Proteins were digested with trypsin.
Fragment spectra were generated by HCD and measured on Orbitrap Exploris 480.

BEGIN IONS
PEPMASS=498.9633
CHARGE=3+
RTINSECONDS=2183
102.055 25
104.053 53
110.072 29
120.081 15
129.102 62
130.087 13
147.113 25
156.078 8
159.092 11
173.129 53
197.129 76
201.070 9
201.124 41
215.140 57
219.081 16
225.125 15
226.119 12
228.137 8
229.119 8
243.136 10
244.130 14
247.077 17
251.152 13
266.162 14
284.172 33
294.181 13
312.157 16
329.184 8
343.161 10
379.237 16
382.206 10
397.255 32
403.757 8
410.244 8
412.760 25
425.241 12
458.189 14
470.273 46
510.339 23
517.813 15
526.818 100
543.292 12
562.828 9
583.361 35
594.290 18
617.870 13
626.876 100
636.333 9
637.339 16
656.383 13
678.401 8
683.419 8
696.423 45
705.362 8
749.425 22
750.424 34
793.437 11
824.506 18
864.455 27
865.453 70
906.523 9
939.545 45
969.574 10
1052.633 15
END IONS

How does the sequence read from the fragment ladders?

The 3+ precursor ion, m/z 498.9633, has neutral mass 1493.868 Da.

We read the y series from the C-terminus, starting from water plus a proton (19.018):
y1 147.113: +128.095 = K
y2 284.172: +137.059 = H
y3 397.255: +113.083 = L/I
y4 510.339: +113.084 = L/I
y5 696.423: +186.084 = W
y6 824.506: +128.083 = K
y7 939.545: +115.039 = D
y8 1052.633: +113.088 = L/I
Interval from the last y ion to the full peptide (MH+): 442.24 = an unread stretch

Result: <442.24>LDKWLLHK, incomplete where a mass is shown. L is written for L/I.

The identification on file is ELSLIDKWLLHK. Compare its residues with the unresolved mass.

The gap of 442.24 is ELSL, calculated 442.243.
The whole peptide comes to 1493.861 Da, against 1493.868 measured.

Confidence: high
Fragment assignments:
* 102.055 = a1
* 110.072 = imm. H
* 129.102 = y1-H2O
* 130.087 = y1-NH3
* 147.113 = y1
* 159.092 = imm. W
* 173.129 = int(LS-CO)
* 201.124 = int(LS)
* 215.140 = a2
* 225.125 = b2-H2O
* 229.119 = int(ID)
* 243.136 = b2
* 244.130 = int(DK)
* 251.152 = int(LH)
* 266.162 = y2-H2O
* 284.172 = y2
* 312.157 = b3-H2O
* 397.255 = y3
* 412.760 = y6++
* 425.241 = b4-H2O
* 470.273 = y7++
* 510.339 = y4
* 517.813 = y8-H2O++
* 526.818 = y8++
* 543.292 = int(IDKW)
* 583.361 = y9++
* 617.870 = y10-H2O++
* 626.876 = y10++
* 683.419 = y11++
* 696.423 = y5
* 824.506 = y6
* 939.545 = y7
* 1052.633 = y8